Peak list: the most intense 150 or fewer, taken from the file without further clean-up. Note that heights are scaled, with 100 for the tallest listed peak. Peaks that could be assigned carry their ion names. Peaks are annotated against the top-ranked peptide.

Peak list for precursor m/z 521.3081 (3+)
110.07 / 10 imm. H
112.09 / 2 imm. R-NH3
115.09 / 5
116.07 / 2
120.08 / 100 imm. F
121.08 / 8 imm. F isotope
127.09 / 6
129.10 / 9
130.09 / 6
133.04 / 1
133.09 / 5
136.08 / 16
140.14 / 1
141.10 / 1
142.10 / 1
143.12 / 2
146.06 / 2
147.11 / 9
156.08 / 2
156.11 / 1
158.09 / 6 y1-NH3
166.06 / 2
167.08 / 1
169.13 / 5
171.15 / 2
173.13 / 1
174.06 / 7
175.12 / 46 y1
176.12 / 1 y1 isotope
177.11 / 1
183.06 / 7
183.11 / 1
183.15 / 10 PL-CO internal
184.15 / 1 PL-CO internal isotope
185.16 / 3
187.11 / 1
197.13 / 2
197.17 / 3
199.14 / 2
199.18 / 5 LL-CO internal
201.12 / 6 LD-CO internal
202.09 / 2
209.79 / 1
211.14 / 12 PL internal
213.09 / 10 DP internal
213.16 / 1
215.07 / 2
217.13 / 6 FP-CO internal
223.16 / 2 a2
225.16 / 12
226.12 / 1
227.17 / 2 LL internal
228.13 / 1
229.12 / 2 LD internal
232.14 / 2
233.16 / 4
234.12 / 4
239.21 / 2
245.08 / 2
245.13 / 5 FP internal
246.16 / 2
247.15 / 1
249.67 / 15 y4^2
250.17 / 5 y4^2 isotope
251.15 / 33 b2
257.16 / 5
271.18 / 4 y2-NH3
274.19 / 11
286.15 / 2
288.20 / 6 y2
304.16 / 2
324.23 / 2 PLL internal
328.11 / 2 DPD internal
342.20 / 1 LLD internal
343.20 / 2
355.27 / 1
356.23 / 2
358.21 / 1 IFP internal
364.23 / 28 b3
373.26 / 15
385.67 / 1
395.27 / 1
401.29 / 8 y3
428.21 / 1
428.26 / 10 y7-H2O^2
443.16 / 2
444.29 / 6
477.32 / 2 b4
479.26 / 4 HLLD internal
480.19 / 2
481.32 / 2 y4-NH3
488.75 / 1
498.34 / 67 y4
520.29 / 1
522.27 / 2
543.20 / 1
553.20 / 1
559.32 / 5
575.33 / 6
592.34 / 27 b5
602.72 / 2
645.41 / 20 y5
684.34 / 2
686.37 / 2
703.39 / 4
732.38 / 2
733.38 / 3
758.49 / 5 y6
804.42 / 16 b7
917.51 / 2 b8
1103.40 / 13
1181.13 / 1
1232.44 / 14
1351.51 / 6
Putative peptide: LHLLDPDIFPLLR
Posterior probability: 99%
Alternatives: none in contention
Modified residues: none
Calculated monoisotopic mass: 1560.9028 Da
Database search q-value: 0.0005
Precursor neutral mass: 1560.902 Da

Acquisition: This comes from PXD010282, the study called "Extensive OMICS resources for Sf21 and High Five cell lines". Species listed for the study: Spodoptera frugiperda and Trichoplusia ni. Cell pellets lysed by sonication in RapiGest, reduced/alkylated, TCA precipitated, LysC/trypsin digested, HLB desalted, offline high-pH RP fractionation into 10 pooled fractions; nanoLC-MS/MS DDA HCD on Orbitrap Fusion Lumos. Sample details: strain: Sf21; material: cells; extract: tryptic peptides, high pH reversed-phase prefractionated; method: MaxQuant Andromeda peak list, HCD FTMS. Protease used: trypsin. Fragment peaks have been charge-reduced to 1+ wherever their charge could be determined.